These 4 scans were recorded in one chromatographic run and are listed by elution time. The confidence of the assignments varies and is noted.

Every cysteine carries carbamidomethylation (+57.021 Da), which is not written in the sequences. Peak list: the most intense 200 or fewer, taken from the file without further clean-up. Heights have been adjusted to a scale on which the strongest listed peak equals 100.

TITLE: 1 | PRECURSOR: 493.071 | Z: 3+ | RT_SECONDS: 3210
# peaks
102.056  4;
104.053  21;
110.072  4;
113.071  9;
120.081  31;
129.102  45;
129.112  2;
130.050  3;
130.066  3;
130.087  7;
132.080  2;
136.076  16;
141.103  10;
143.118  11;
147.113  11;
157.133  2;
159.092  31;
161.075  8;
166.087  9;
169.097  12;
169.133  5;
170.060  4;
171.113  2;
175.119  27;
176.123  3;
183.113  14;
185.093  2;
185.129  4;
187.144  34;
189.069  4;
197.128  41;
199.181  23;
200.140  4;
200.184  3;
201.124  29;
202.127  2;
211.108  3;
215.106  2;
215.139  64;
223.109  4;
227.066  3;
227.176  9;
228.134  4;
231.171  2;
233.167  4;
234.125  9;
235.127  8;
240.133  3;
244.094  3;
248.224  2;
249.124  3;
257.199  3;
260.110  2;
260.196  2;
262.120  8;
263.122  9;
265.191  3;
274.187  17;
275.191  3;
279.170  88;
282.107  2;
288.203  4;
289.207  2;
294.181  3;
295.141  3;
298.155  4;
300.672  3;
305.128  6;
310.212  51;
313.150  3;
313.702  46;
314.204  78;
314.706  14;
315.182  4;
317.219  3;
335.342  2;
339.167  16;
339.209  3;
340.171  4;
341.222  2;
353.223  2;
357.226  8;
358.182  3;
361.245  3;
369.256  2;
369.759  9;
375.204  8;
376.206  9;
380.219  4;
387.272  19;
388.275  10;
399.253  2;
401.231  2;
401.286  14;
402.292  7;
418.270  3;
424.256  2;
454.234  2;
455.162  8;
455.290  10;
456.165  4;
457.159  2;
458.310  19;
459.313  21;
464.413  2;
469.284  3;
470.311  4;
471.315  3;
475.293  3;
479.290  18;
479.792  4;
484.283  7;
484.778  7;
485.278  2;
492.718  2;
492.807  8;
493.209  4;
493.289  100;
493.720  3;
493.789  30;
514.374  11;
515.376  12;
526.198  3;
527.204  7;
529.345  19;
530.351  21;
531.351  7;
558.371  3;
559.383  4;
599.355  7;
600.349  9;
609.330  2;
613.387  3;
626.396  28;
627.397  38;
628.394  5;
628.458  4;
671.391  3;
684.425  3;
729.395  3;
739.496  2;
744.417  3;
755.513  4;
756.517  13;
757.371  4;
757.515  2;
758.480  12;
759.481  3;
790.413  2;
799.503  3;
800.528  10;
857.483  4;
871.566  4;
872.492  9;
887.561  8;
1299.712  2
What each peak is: no ion series assigned
Peptide call: no peptide assigned

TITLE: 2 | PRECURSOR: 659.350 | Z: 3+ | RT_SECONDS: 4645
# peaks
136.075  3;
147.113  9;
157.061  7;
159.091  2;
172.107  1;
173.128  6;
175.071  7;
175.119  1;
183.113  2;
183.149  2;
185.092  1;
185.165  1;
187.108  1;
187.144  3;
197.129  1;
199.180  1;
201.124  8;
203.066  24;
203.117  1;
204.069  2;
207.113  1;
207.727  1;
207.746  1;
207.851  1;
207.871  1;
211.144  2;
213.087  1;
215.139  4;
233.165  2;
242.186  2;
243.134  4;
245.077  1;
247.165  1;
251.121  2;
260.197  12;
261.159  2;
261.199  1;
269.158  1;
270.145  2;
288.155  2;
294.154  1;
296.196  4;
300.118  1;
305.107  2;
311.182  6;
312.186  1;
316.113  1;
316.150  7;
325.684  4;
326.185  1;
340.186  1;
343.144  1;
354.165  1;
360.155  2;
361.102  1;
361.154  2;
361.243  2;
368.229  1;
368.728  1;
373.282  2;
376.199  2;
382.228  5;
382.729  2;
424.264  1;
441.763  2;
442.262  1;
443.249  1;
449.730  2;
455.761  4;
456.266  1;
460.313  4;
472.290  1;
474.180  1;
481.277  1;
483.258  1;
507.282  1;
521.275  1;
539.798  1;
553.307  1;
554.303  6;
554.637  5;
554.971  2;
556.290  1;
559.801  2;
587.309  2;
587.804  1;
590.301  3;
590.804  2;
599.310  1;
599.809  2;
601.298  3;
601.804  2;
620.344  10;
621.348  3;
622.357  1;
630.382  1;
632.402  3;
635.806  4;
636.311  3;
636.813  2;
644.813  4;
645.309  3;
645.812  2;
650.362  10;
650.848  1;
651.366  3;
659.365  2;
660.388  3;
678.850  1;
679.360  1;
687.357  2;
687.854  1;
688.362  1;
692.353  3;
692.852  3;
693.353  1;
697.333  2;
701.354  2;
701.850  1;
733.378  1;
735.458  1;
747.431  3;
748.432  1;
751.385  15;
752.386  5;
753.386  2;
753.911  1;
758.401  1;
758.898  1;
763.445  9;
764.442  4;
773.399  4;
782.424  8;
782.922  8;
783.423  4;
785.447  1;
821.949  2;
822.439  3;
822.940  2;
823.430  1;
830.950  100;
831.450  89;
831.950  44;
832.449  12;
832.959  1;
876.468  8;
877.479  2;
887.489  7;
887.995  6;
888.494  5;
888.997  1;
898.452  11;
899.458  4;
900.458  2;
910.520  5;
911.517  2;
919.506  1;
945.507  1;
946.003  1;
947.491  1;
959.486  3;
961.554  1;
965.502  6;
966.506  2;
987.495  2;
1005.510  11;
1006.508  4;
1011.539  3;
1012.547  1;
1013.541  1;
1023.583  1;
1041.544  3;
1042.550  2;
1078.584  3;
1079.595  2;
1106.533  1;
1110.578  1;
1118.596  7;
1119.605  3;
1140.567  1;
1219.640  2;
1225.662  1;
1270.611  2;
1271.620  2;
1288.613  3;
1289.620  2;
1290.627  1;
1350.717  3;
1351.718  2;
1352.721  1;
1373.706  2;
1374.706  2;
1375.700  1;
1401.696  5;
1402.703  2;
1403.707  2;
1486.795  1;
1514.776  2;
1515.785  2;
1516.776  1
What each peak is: no ion series assigned
Peptide call: unassigned
Some peaks fit a peptide that may have been co-isolated: VTIEEDGTITIK (2+), giving y(1) = 147.11, b(2) = 201.12, y(2) = 260.20, y(3) = 361.24, b(4) = 443.25, y(6) = 632.40, y(8) = 876.47, y(9) = 1005.51, y(10) = 1118.60, y(11) = 1219.64

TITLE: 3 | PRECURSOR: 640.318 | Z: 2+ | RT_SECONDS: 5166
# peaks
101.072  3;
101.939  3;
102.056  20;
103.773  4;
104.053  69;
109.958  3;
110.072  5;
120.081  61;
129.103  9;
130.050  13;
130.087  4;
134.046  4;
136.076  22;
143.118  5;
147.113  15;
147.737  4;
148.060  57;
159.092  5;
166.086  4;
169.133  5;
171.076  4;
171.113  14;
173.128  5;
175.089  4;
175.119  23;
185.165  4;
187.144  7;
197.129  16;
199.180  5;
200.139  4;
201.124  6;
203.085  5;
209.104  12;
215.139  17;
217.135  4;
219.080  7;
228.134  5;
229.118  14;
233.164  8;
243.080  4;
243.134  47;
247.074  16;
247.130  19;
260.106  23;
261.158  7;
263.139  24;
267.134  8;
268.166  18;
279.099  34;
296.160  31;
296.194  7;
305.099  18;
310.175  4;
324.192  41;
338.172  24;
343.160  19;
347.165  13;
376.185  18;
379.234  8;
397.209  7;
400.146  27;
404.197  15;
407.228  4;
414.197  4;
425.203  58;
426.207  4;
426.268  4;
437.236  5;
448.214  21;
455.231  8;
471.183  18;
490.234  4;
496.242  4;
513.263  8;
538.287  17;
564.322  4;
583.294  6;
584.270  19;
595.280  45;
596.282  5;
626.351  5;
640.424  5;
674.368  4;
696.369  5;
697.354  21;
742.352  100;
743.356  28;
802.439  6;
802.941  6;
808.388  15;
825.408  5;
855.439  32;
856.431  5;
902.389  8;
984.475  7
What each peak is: y(1) = 175.12, y(3) = 347.17, y(4) = 448.21, y(5) = 595.28, y(6) = 742.35, y(7) = 855.44, y(8) = 984.48, b(3) = 296.16, b(4) = 425.20, b(5) = 538.29, a(3) = 268.17, a(4) = 397.21, imm(Q) = 101.07, imm(E) = 102.06, imm(F) = 120.08, b(4) M+1 = 426.21, y(5) M+1 = 596.28, y(6) M+1 = 743.36
Peptide call: [Gln->pyro-Glu]-QALEIFFTGDR, probability 85%
Matched intensity: 35%
Cleavages seen: 7 of 10
From protein: UBR-type domain-containing protein (PSYICH_LOCUS7498, A0A9P0GEA6)
Protein's organism: Psylliodes chrysocephalus
Residues the ladder does not order: Q1-L3, G9-D10

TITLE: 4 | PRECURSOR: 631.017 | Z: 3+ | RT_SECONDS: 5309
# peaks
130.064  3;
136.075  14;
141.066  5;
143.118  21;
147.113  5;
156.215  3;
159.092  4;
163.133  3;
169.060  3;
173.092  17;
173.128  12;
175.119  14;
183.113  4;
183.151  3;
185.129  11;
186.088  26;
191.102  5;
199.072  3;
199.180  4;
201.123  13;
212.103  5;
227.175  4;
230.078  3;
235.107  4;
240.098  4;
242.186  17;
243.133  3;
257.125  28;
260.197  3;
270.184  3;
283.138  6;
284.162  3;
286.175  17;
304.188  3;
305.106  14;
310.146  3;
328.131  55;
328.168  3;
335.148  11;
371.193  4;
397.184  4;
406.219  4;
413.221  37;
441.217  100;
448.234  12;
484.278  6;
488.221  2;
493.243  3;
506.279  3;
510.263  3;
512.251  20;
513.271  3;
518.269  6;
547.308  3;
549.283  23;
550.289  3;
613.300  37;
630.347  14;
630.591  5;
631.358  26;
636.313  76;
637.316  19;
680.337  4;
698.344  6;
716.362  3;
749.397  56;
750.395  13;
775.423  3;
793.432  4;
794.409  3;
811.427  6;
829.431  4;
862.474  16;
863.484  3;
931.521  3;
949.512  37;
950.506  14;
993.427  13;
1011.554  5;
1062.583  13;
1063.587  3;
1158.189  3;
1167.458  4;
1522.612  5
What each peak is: y(1) = 175.12, y(2) = 335.15, y(3) = 448.23, y(4) = 549.28, y(5) = 636.31, y(6) = 749.40, y(7) = 862.47, y(8) = 949.51, b(2) = 186.09, b(3) = 257.13, b(8) = 716.36, b(9) = 829.43, b(2)-17 = 169.06, b(3)-17 = 240.10, b(4)-18 = 310.15, b(5)-18 = 397.18, b(6)-18 = 510.26, b(8)-18 = 698.34, b(9)-18 = 811.43, b(11)-18 = 1011.55, y(4) M+1 = 550.29, y(5) M+1 = 637.32, y(6) M+1 = 750.40, y(7) M+1 = 863.48
Peptide call: ANAASISTIISLLSTLCR, probability 99%
Matched intensity: 38%
Cleavages seen: 12 of 17
From protein: E3 ubiquitin-protein ligase (PSYICH_LOCUS14723, A0A9P0DCE8)
Protein's organism: Psylliodes chrysocephalus
Residues the ladder does not order: A1-N2, A4-T8

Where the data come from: The sample was taken from Psylliodes chrysocephalus. The study asks whether the microRNA pathway regulates obligatory summer dormancy (aestivation) in the cabbage stem flea beetle. Female adults fed dsRNA against Dicer-1 and Drosha, or control dsRNA against GFP, were sampled before aestivation (5 days) and during aestivation (15 days), with controls also at 30 days. Whole-body proteomes were compared by label-free quantification. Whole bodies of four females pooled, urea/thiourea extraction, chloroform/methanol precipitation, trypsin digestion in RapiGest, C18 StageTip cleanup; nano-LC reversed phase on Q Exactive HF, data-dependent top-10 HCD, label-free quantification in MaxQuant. Experimental condition: material: whole body, adult females (pool of 4). The proteins were cleaved with trypsin. Method used for fragmentation: HCD.